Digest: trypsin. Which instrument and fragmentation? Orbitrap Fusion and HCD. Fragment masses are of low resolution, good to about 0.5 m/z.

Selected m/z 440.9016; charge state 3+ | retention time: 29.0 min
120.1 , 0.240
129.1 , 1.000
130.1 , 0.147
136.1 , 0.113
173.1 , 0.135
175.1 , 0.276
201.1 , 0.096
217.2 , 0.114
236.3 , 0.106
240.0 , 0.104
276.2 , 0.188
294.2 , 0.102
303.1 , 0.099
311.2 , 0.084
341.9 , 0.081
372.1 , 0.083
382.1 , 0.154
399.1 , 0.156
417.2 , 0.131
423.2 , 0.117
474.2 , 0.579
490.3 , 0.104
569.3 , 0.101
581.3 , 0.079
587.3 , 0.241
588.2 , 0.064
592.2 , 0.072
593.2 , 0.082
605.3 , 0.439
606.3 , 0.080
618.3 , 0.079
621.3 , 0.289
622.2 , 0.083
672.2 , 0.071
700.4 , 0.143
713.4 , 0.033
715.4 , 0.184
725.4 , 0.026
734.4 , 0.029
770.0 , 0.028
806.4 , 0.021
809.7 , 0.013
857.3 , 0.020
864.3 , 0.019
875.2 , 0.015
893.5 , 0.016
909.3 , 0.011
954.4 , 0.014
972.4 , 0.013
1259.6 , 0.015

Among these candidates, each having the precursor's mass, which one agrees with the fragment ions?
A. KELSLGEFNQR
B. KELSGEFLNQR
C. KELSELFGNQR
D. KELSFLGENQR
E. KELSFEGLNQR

Option C.

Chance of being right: 99%
Ions assigned:
175.1: y(1)
303.1: y(2)
417.2: y(3)
474.2: y(4)
621.3: y(5)
311.2: y(5) 2+
734.4: y(6)
587.3: b(5)
294.2: b(5) 2+
700.4: b(6)
423.2: y(7)-H2O 2+
569.3: b(5)-H2O
341.9: b(6)-H2O 2+
120.1: imm F
588.2: b(5) isotope
622.2: y(5) isotope